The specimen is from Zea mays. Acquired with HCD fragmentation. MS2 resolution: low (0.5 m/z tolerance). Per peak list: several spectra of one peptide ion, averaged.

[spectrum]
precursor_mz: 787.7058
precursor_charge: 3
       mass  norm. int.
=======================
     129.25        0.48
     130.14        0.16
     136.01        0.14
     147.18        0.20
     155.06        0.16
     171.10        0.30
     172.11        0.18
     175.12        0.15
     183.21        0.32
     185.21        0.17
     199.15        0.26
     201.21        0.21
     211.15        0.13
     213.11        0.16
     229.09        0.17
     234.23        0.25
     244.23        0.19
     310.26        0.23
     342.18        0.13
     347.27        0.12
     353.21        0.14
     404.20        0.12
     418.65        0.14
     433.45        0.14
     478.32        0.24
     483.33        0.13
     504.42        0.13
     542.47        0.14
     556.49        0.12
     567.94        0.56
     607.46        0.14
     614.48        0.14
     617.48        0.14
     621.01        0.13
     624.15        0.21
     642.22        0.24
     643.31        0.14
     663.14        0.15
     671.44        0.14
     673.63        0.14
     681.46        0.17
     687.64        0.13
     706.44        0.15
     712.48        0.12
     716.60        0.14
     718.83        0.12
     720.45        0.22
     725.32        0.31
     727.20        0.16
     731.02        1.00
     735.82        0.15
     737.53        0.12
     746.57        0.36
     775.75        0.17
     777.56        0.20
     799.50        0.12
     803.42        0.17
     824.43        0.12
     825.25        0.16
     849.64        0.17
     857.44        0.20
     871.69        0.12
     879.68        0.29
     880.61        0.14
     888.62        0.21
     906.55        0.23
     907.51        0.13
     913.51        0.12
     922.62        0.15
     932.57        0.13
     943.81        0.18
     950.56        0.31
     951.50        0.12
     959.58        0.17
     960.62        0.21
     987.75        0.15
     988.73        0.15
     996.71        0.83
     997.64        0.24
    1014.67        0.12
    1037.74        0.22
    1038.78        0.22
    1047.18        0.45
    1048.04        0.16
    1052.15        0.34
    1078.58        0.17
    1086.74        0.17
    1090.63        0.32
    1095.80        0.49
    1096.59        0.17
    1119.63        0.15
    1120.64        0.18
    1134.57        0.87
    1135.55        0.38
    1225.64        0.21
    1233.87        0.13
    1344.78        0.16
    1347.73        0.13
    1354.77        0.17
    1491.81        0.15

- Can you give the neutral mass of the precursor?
  That works out to 2360.096 Da: (m/z − 1.00728) × 3.

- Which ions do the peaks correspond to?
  [(147.18, "y1 +K"), (234.23, "y2 +S"), (347.27, "y3 +L"), (478.32, "y4 +M"), (607.46, "y5 +E"), (720.45, "y6 +I"), (849.64, "y7 +E"), (950.56, "y8 +T"), (1078.58, "y9 +Q"), (1225.64, "y10 +F"), (1354.77, "y11 +E"), (1491.81, "y12 +H"), (746.57, "y12(2+)"), (824.43, "y14(2+) +GV"), (888.62, "y15(2+) +Q"), (996.71, "y17(2+) +SE"), (1047.18, "y18(2+) +T"), (1095.80, "y19(2+) +P"), (731.02, "y19(3+)"), (504.42, "b10(2+)"), (706.44, "b13(2+) +EFQ"), (129.25, "y1-H2O"), (932.57, "y8-H2O"), (155.06, "b2-NH3"), (353.21, "b4-NH3"), (951.50, "y8+i")]

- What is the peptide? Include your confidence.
  - GNPTSEQGVHEFQTEIEMLSK, probability 99%

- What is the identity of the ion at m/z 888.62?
  m/z 888.62 is assigned as y15(2+), that is, the last 15 residues (QGVHEFQTEIEMLSK), charge 2+.

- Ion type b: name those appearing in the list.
  b10 and b13.

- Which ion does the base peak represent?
  m/z 731.02 represents y19(3+), namely the last 19 residues (PTSEQGVHEFQTEIEMLSK), charge 3+.

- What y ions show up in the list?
  y1, y2, y3, y4, y5, y6, y7, y8, y9, y10, y11, y12, y14, y15, y17, y18 and y19.